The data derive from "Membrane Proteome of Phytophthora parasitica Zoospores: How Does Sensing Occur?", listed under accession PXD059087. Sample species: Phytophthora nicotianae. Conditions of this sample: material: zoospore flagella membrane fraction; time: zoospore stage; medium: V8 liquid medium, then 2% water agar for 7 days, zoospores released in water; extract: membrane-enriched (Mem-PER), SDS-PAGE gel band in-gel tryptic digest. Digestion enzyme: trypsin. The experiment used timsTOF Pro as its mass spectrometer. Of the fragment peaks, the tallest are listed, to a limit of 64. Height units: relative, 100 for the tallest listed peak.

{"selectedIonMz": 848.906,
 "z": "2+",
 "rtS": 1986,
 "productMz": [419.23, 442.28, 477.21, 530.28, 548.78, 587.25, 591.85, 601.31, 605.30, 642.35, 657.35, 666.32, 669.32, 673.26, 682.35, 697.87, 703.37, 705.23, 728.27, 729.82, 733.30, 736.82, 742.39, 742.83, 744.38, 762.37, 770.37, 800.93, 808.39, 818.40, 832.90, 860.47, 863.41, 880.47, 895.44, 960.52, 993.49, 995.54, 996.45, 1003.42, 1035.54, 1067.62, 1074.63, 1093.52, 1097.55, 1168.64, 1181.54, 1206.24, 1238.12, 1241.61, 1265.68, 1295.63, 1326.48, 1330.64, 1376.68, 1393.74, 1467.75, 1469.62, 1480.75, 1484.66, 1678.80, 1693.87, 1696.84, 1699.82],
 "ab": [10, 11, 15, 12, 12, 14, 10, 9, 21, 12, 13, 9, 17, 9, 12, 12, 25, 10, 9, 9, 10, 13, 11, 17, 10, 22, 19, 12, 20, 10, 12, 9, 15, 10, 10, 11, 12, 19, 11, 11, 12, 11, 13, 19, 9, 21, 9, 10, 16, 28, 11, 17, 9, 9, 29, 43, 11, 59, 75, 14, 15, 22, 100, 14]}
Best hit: IVEDFVDASMDTLNK
Estimated probability: 0.90
PTMs: none; Backbone bonds with an ion: 5 of 14; Protein: Cytoplasmic dynein 2 heavy chain 1 (AM587_10016523, A0A0W8CB67); Location: 999-1013; Species: Phytophthora nicotianae; Observed mass: 1695.797 Da; Order not fixed by the main ion series: I1-V2, E3-F5, S9-K15
Labelled peaks:
- b6, 703.37
- y7, 808.39
- y10, 1093.52
- y13(2+), 742.83
- y13, 1484.66
- b7, 818.40